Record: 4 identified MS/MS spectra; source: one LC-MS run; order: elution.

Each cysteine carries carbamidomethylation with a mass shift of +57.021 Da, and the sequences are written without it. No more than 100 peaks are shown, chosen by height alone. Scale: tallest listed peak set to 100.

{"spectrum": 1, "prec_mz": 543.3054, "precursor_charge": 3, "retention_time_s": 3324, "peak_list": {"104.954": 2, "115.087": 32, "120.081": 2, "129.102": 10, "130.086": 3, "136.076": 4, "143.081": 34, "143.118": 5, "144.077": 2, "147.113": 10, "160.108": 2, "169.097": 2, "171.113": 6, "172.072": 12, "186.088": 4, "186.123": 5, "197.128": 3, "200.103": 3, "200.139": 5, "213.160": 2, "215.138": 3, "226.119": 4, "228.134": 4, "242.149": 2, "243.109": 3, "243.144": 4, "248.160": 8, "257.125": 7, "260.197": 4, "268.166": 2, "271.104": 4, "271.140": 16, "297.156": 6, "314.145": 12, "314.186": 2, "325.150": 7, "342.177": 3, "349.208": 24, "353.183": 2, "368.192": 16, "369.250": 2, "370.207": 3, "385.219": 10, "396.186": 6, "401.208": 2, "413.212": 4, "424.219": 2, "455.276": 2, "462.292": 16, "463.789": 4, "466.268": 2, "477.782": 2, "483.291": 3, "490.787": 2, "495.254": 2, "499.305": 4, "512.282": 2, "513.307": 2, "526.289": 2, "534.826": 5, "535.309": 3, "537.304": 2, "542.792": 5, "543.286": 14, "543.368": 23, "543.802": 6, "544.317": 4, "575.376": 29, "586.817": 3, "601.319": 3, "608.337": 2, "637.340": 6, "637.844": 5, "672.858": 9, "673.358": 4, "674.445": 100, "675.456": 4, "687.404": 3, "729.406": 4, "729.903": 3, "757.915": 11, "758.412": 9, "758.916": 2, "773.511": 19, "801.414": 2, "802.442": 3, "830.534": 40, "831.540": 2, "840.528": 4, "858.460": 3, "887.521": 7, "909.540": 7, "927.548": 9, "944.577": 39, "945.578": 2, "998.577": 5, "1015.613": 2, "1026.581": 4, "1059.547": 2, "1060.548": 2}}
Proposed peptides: {"LGLATLEQKDGNLQK": "probable"}
Fragment matches:
147.11 → y1
802.44 → y7
1059.55 → y9
586.82 → y10++
637.34 → y11++
672.86 → y12++
729.41 → y13++
757.92 → y14++
171.11 → b2
477.78 → b9++
129.10 → y1-H2O
130.09 → y1-NH3
526.29 → b10-H2O++
143.12 → a2
537.30 → precursor-H2O+++
637.84 → y11++ isotope
673.36 → y12++ isotope
729.90 → y13++ isotope
758.41 → y14++ isotope
758.92 → y14++ 2nd isotope
1060.55 → y9 isotope

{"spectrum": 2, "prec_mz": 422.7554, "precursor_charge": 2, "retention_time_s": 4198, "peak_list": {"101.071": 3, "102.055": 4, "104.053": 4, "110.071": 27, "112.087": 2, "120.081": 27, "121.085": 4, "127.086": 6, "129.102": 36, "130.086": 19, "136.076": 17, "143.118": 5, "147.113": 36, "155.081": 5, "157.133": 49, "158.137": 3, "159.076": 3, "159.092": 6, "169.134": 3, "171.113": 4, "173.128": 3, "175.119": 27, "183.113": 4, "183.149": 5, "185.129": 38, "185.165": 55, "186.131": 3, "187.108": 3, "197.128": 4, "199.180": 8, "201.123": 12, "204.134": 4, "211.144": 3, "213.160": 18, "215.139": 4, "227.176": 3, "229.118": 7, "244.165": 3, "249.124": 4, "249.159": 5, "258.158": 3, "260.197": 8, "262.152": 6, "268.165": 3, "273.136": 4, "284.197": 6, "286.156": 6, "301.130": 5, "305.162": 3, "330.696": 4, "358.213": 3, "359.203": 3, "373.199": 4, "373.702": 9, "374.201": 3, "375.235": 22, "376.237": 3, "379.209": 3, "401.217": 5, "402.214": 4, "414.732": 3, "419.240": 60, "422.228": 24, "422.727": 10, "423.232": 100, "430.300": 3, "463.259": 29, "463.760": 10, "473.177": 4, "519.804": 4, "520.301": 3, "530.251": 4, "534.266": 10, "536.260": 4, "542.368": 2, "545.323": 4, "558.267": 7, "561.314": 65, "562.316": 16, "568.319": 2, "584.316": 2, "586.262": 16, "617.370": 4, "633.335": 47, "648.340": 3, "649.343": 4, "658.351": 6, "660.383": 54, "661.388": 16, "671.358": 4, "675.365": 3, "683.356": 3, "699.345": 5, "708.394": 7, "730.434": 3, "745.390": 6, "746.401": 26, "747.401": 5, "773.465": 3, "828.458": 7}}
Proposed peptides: {"ALVWLSR": "confident"}
Fragment matches:
175.12 → y1
262.15 → y2
375.24 → y3
561.31 → y4
660.38 → y5
330.70 → y5++
773.47 → y6
185.13 → b2
284.20 → b3
157.13 → a2
112.09 → R-NH3 immonium
159.09 → W immonium
158.14 → a2 isotope
186.13 → b2 isotope
376.24 → y3 isotope
562.32 → y4 isotope
661.39 → y5 isotope
Probably mixed in: HYDGLLK [z=2] - y1 147.11, y2 260.20, b2 301.13, y4 430.30, b4 473.18, b5 586.26, b6 699.35, y6 708.39

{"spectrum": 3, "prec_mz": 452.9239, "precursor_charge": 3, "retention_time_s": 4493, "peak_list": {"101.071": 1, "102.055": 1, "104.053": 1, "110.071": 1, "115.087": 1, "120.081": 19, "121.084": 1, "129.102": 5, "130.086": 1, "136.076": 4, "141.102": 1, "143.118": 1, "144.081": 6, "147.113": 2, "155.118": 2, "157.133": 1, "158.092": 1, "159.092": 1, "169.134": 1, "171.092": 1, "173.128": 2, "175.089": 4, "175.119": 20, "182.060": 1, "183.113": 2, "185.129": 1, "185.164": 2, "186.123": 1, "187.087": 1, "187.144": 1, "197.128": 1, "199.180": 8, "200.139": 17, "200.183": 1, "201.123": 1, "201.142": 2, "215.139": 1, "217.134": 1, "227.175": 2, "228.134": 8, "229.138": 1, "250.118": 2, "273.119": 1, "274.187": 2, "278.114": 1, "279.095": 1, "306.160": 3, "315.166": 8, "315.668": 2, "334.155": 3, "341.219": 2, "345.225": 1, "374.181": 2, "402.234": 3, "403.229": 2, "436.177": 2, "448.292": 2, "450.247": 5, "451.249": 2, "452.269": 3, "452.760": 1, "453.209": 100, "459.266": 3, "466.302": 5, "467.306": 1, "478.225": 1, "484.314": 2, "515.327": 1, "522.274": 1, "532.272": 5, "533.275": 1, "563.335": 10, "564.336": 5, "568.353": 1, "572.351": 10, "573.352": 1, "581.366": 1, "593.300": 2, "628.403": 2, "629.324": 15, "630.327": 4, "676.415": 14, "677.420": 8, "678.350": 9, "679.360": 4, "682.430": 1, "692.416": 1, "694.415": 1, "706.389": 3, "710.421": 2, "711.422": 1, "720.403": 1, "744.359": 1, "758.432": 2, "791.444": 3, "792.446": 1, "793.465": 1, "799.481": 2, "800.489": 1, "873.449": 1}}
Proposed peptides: {"ELKLPFPEEVR": "confident"}
Fragment matches:
175.12 → y1
274.19 → y2
403.23 → y3
532.27 → y4
629.32 → y5
315.17 → y5++
873.45 → y7
484.31 → b4
581.37 → b5
158.09 → y1-NH3
306.16 → y5-H2O++
466.30 → b4-H2O
710.42 → b6-H2O
102.06 → a1
215.14 → a2
120.08 → F immonium
121.08 → F immonium isotope
315.67 → y5++ isotope
467.31 → b4-H2O isotope
533.28 → y4 isotope
630.33 → y5 isotope
711.42 → b6-H2O isotope

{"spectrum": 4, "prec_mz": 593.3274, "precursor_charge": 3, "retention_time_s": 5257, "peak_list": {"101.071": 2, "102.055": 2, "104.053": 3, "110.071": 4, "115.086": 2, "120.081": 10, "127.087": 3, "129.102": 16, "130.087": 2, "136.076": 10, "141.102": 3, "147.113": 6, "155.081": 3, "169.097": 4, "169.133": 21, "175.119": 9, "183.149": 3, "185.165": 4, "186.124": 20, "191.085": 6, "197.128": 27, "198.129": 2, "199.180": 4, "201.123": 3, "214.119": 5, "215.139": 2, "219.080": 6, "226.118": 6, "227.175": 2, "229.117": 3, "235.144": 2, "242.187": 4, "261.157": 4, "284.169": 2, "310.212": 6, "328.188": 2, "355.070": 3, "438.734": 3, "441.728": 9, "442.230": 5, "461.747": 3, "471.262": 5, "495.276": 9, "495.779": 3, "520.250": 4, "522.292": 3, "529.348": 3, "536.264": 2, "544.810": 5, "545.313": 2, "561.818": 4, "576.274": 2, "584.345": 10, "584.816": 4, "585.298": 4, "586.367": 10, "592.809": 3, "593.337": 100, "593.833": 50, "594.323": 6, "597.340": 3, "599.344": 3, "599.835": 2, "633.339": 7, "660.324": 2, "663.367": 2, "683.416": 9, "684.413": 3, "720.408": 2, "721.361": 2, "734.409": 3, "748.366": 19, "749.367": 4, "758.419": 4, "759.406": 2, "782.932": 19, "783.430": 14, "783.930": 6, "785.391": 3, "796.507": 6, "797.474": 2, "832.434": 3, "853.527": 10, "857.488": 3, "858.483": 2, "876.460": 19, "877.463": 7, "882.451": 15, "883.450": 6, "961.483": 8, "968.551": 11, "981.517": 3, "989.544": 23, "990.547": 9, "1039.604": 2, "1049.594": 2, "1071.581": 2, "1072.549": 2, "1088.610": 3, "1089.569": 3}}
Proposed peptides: {"NVPPYIIVPGMIEAHK": "confident"}
Fragment matches:
147.11 → y1
284.17 → y2
597.34 → y5
785.39 → y7
882.45 → y8
441.73 → y8++
981.52 → y9
734.41 → y13++
782.93 → y14++
522.29 → y14+++
214.12 → b2
129.10 → y1-H2O
130.09 → y1-NH3
186.12 → a2
310.21 → internal IVP
471.26 → internal PPYI
584.35 → internal PPYII
683.42 → internal PPYIIV
102.06 → E immonium
104.05 → M immonium
110.07 → H immonium
136.08 → Y immonium
442.23 → y8++ isotope
684.41 → internal PPYIIV isotope
783.43 → y14++ isotope
783.93 → y14++ 2nd isotope
883.45 → y8 isotope
Probably mixed in: M(+15.99)ADGPLGGLLAR [z=2] - y1 175.12, b2 219.08, y5 529.35, y6 586.37, y8 796.51, y9 853.53, y10 968.55

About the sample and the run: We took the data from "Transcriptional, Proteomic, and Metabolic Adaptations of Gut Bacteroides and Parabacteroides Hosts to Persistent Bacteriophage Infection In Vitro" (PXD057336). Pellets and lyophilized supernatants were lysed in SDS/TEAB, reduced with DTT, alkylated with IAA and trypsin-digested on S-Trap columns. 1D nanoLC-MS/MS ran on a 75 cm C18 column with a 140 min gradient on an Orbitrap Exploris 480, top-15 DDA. Enzymatic digestion was performed using trypsin. Fragmentation was carried out by HCD, with Orbitrap Exploris 480 as the instrument.